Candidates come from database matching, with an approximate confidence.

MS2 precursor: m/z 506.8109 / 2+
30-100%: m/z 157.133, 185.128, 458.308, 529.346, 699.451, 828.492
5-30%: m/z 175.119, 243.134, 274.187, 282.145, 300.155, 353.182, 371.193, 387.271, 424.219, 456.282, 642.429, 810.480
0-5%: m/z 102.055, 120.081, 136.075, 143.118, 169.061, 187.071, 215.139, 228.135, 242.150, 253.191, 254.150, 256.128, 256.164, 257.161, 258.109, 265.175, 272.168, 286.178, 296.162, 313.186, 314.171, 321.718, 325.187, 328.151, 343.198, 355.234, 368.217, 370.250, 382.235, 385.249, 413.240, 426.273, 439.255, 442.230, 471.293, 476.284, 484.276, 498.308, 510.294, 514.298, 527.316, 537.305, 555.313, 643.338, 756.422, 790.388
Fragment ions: a2 at 157.133, y8 at 828.492, y7 at 699.451, y5 at 529.346, b2 at 185.128, y4 at 458.308, y3 at 387.271, y6 at 642.429, y1 at 175.119, b4-H2O at 353.182, b4 at 371.193, y2 at 274.187, a5 at 456.282, y8-H2O at 810.480, internal-LEG at 300.155, internal-LEG-H2O at 282.145, internal-LE at 243.134, b3 at 314.171, internal-EG at 187.071, internal-LE-CO at 215.139, b5 at 484.276, internal-GLA at 242.150, imm(E) at 102.055, y2-NH3 at 257.161, b6 at 555.313, y6^2+ at 321.718, b6-H2O at 537.305, a6 at 527.316, internal-AALV at 355.234, internal-EG-H2O at 169.061, a4 at 343.198, y9^2+ at 471.293, internal-LEGL at 413.240, internal-GLAA at 313.186, internal-LAA at 256.164, y5^2+ at 265.175, b3-H2O at 296.162, a3 at 286.178
Best candidate: ALEGLAALVR, very strong, 99%
Chemical formula: C45H81N13O13
Intensity explained: 91%
Observed mass: 1011.607 Da

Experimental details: The enzyme used for digestion was trypsin. MS/MS acquired on Orbitrap Fusion.